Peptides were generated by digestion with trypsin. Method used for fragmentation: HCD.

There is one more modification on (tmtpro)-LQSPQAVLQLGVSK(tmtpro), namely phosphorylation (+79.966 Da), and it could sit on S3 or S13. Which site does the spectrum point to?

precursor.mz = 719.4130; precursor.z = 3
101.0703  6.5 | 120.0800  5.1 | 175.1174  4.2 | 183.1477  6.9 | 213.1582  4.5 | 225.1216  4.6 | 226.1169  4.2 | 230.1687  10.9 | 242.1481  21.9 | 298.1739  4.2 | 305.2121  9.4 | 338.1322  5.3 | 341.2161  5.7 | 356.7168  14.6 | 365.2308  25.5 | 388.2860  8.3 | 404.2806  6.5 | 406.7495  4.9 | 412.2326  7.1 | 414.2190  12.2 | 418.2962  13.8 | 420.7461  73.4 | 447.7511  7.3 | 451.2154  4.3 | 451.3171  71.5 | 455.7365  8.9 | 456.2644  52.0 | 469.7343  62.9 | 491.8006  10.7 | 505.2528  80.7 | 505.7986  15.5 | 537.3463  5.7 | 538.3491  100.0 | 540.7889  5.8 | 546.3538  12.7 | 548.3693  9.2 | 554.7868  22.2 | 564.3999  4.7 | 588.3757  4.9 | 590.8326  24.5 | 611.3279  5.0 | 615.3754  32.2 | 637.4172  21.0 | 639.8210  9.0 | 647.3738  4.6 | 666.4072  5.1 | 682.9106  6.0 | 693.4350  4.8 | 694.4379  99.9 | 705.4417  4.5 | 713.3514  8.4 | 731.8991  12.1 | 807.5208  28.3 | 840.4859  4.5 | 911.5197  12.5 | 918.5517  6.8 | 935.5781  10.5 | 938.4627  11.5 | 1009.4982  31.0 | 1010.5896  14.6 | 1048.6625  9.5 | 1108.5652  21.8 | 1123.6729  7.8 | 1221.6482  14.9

The assignment to S3 agrees with y2 at 538.3491, y4 at 694.4379 and b6 at 1009.4982, while the assignment to S13 does not. Assigned site S3: (tmtpro)-LQS(ph)PQAVLQLGVSK(tmtpro).

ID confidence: firm
Assigned peaks:
m/z 538.3491: y2
m/z 694.4379: y4
m/z 451.3171: y1
m/z 615.3754: b3-H3PO4
m/z 1009.4982: b6
m/z 807.5208: y5
m/z 242.1481: internal LQ
m/z 1108.5652: b7
m/z 637.4172: y3
m/z 1221.6482: b8
m/z 1010.5896: b7-H3PO4
m/z 418.2962: b1
m/z 546.3538: b2
m/z 911.5197: b6-H3PO4
m/z 938.4627: b5
m/z 935.5781: y6
m/z 1048.6625: y7
m/z 305.2121: whole tag
m/z 713.3514: b3
m/z 1123.6729: b8-H3PO4
m/z 918.5517: y6-NH3
m/z 101.0703: imm Q
m/z 341.2161: internal VLQ
m/z 840.4859: b5-H3PO4
m/z 213.1582: internal VL
m/z 226.1169: internal PQ